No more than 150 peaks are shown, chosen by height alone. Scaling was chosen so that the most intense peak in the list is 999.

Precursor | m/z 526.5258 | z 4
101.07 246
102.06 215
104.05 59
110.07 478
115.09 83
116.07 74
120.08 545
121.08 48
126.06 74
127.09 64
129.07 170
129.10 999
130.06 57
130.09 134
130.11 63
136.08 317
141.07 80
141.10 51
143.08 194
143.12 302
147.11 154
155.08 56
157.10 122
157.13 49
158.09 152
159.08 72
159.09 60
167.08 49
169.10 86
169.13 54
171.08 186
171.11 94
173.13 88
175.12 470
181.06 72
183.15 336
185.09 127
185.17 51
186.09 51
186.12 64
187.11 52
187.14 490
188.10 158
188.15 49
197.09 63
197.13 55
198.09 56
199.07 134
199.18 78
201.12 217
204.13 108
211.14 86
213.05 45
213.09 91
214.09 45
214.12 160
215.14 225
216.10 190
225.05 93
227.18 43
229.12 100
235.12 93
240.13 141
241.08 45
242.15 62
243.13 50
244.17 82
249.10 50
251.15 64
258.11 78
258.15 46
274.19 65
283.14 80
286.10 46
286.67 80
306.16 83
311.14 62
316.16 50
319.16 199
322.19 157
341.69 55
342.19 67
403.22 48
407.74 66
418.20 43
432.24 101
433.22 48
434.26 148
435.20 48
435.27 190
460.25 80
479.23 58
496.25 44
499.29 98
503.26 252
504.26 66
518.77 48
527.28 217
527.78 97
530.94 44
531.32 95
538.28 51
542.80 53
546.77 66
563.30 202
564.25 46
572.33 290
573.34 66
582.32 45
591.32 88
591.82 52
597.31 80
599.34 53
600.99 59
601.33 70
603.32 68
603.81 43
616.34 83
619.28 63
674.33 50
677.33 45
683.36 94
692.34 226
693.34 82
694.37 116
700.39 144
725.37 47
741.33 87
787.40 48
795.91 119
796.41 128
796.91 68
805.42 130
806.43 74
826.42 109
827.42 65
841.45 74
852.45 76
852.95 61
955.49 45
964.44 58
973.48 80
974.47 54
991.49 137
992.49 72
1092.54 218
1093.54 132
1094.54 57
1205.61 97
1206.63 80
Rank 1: NTSPLGAEKITGELEEMRK
Assignment confidence: 0.99
Also possible: none in contention
Calculated mass: 2102.0678 Da
Precursor error: +3.0 ppm
Protein's organism: Homo sapiens
Measured neutral mass: 2102.074 Da
Residues whose order the peaks leave open: N1-T2, G6-K9, G12-E13, M17-R18
Peak identities: 147.11: y1 | 434.26: y3 | 563.30: y4 | 692.34: y5 | 805.42: y6 | 403.22: y6 2+ | 991.49: y8 | 496.25: y8 2+ | 1092.54: y9 | 546.77: y9 2+ | 1205.61: y10 | 795.91: y14 2+ | 530.94: y14 3+ | 852.45: y15 2+ | 600.99: y16 3+ | 216.10: b2 | 129.10: y1-H2O | 130.09: y1-NH3 | 674.33: y5-H2O | 973.48: y8-H2O | 198.09: b2-H2O | 199.07: b2-NH3 | 286.10: b3-NH3 | 826.42: b16-H2O 2+ | 188.10: a2 | 102.06: E immonium | 104.05: M immonium | 130.11: y1-H2O M+1 | 601.33: y16 3+ M+1 | 693.34: y5 M+1 | 796.41: y14 2+ M+1 | 796.91: y14 2+ M+2 | 806.43: y6 M+1 | 852.95: y15 2+ M+1 | 992.49: y8 M+1 | 1093.54: y9 M+1 | 1094.54: y9 M+2 | 1206.63: y10 M+1

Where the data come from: Sample source (organism): Homo sapiens. Recorded for this sample: material: peripheral blood mononuclear cells; treatment: inflammatory stimulation; extract: nuclear proteins; method: Q Exactive LC-MS/MS. Proteolytic enzyme: trypsin. Fragmentation mode: HCD.